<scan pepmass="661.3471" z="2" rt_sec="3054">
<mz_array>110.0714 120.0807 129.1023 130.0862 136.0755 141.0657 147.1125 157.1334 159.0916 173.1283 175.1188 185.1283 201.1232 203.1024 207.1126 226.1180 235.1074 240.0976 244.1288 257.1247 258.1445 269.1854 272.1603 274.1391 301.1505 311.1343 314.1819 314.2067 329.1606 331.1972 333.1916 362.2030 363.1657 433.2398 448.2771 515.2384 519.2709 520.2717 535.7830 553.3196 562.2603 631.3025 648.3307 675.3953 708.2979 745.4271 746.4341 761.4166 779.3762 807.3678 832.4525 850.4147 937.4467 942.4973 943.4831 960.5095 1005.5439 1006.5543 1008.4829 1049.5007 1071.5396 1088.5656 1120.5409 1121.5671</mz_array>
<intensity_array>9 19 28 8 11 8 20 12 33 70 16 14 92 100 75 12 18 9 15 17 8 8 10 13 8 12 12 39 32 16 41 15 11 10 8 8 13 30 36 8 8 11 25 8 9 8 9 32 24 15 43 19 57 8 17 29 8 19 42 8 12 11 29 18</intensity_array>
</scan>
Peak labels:
- y1, 147.1125
- y4, 448.2771
- y7, 779.3762
- y8, 850.4147
- y9, 937.4467
- y10, 1008.4829
- y11, 1121.5671
- b2, 201.1232
- b3, 314.2067
- y1-H2O, 129.1023
- y1-NH3, 130.0862
- a2, 173.1283
- internal-LAS, 272.1603
Leading candidate: SLLASASEDTTVK
Reliability: high, 99%
Not ruled out: none in contention
Modifications: none
Molecular formula: C55H96N14O23
Calculated monoisotopic mass: 1320.6773 Da
Mass error: +1.8 ppm
Bond coverage: 7 of 12
Protein: WD40 repeat-containing protein (A0A0F7SMJ7)
Position in protein: 307-319
Measured neutral mass: 1320.680 Da
Residues whose order the peaks leave open: S1-L2, S7-D9, T10-V12

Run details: Species: Phaffia rhodozyma. Sample details: strain: CBS 6938; material: cells; time: 12 h culture; extract: K-ε-GG ubiquitin remnant peptide enrichment. Proteins were cut into peptides with trypsin. MS/MS on Q Exactive HF-X, fragmentation by HCD.